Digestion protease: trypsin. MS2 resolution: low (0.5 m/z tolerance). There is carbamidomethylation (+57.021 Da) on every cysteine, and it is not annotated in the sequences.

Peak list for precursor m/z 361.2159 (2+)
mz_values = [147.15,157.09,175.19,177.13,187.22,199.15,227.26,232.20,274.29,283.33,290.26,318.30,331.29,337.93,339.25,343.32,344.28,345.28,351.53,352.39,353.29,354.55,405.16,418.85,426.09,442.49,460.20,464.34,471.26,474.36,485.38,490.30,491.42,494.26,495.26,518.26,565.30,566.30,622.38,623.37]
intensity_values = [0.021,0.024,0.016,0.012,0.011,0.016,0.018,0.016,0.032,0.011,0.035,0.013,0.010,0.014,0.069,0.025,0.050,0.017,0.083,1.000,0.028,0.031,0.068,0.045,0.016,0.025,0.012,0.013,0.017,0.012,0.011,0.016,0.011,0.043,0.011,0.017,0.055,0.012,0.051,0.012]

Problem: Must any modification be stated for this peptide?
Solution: Modifications to report: none.

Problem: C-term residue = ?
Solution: Lysine, K.

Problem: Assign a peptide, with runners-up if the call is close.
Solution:
1. VGTLFGK [very high]

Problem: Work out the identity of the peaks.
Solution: 352.39: prec-H2O++; 565.30: y5; 622.38: y6; 343.32: a4; 157.09: b2; 147.15: y1; 566.30: y5 isotope; 623.37: y6 isotope

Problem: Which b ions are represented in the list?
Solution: b2.

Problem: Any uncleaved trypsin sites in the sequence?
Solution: No, none.